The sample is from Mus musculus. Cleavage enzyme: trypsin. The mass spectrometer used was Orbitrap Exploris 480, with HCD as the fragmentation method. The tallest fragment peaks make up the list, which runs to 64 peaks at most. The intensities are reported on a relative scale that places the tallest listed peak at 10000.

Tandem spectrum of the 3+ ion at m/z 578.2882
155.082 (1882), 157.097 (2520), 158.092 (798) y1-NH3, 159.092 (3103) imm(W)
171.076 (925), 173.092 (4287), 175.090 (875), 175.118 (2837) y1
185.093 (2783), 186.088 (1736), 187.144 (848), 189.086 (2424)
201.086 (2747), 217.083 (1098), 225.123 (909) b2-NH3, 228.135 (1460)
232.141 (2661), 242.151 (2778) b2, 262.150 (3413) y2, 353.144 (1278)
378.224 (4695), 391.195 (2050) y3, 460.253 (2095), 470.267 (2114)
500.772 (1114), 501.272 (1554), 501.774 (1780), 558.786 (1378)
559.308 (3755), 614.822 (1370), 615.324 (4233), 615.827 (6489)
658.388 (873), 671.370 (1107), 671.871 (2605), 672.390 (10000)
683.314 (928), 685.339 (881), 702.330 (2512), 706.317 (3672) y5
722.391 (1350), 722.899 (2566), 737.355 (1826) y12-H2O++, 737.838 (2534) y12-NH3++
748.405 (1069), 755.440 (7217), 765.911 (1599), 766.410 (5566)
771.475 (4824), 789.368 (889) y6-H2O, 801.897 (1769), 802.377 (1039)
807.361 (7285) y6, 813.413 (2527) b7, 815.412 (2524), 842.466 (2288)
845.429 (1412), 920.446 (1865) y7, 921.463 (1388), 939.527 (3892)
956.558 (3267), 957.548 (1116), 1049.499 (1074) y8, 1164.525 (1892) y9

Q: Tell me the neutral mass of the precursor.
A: 1731.843 Da, from (m/z − 1.00728) × 3.

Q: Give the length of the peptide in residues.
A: Its length is 14 residues.

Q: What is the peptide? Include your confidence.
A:
- LQQAKDEITEWESR 99%

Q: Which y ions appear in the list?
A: y1, y2, y3, y5, y6, y7, y8 and y9.

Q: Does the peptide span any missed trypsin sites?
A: 1, C-terminal to K5.

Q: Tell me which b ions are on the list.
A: b2 and b7.

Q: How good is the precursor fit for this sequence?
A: The calculated value is m/z 578.2882, and the resulting error is 0.0 ppm.